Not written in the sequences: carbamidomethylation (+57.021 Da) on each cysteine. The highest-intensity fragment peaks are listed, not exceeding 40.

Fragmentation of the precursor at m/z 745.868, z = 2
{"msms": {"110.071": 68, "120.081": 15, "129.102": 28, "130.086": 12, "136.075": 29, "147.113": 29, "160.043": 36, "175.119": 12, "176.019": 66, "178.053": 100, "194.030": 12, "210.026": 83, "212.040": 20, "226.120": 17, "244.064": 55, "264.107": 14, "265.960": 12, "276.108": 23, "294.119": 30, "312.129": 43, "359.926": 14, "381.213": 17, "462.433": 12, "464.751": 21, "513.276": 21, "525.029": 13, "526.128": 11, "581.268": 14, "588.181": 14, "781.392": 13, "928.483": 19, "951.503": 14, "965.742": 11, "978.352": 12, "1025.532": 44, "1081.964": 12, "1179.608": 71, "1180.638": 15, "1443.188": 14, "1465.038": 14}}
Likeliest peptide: SSHPMAATIVDYAK
Conf.: 90%
Competing matches: none
Modifications: none | Chemical formula: C65H103N17O21S | Calculated mass: 1489.7235 Da | Backbone bonds with an ion: 4 of 13 | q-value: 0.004 | Order taken from the database: S1-H3, P4-M5, A6-D11, Y12-A13
Fragment matches: 110.07 (immonium H), 129.10 (y1-H2O), 130.09 (y1-NH3), 136.08 (immonium Y), 147.11 (y1), 294.12 (b3-H2O), 312.13 (b3), 381.21 (y3), 951.50 (y9), 1179.61 (y11)

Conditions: The sample analysed here came from Arabidopsis thaliana. Experimental condition: material: flowers, immunoprecipitated. Proteins were proteolysed with trypsin. Spectra were acquired on Q Exactive.